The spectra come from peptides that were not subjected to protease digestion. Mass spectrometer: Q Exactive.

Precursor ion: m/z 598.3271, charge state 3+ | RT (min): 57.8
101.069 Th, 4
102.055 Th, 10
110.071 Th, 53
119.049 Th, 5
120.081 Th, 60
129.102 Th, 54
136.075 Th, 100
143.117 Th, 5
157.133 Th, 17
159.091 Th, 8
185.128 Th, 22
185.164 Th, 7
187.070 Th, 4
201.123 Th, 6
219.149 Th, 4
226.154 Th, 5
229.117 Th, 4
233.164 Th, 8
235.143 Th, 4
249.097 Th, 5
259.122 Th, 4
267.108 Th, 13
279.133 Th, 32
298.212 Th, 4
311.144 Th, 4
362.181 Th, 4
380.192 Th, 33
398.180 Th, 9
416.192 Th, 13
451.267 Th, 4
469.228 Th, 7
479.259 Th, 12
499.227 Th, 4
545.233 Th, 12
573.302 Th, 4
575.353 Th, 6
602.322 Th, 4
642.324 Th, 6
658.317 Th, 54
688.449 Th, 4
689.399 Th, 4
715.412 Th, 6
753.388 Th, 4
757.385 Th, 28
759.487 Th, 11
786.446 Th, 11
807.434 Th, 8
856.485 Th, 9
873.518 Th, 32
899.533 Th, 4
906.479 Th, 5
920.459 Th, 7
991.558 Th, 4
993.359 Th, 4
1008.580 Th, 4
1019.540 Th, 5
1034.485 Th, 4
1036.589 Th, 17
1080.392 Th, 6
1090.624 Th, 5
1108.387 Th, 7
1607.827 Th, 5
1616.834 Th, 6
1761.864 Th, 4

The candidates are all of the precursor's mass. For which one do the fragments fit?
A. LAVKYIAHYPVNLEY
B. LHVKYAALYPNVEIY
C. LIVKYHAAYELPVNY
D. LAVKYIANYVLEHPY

The answer is LAVKYIANYVLEHPY, option D. Totals of matched b and y ions: 5 for A, 0 for B, 0 for C and 12 for D.

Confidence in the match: firm
Peak annotations: 102.055 (Imm-E), 110.071 (Imm-H), 136.075 (Imm-Y), 157.133 (a2), 185.128 (b2), 249.097 (int(EH-H2O)), 267.108 (int(EH)), 279.133 (y2), 362.181 (int(LEH-H2O)), 380.192 (int(LEH)), 398.180 (y3-H2O), 416.192 (y3), 479.259 (int(VLEH)), 545.233 (y4), 575.353 (b5), 658.317 (y5), 689.399 (b12++), 757.385 (y6), 856.485 (b8-NH3), 873.518 (b8), 920.459 (y7), 1008.580 (a9), 1019.540 (b9-NH3), 1034.485 (y8), 1036.589 (b9)